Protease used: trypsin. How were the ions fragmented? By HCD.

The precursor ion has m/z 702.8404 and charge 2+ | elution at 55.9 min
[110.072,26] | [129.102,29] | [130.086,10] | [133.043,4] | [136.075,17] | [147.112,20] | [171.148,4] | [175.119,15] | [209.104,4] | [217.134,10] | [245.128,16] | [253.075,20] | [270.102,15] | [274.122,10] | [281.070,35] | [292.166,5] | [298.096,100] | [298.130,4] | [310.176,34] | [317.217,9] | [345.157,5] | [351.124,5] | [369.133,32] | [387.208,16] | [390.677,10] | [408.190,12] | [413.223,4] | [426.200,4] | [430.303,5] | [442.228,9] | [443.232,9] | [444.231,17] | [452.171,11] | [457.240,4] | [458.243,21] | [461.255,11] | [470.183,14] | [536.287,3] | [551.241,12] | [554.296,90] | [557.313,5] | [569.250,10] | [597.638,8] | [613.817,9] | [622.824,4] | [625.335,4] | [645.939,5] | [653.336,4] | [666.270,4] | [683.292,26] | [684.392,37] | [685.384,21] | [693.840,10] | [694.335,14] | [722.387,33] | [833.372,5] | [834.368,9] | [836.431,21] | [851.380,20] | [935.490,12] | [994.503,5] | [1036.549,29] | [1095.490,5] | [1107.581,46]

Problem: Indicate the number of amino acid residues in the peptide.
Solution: Its length is 12 residues.

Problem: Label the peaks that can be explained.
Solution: 110.072 H immonium, 129.102 y1-H2O, 130.086 y1-NH3, 133.043 a1, 136.075 Y immonium, 147.112 y1, 209.104 internal HA, 217.134 internal PF-CO, 245.128 internal PF, 270.102 a2, 292.166 y2-H2O, 298.096 b2, 310.176 y2, 351.124 b3-H2O, 369.133 b3, 390.677 b7++, 408.190 internal PFY, 426.200 b8++, 452.171 b4-H2O, 457.240 y3, 470.183 b4, 536.287 y4-H2O, 551.241 b5-H2O, 554.296 y4, 569.250 b5, 613.817 y11-H2O++, 622.824 y11++, 625.335 y5, 666.270 b6-NH3, 683.292 b6, 693.840 precursor-H2O++, 722.387 y6, 833.372 b8-H2O, 836.431 y7, 851.380 b8, 935.490 y8, 1036.549 y9, 1107.581 y10

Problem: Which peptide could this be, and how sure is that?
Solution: C[Carbamidomethyl]HATVNPAPFYK - firm

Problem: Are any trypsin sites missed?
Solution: No missed sites.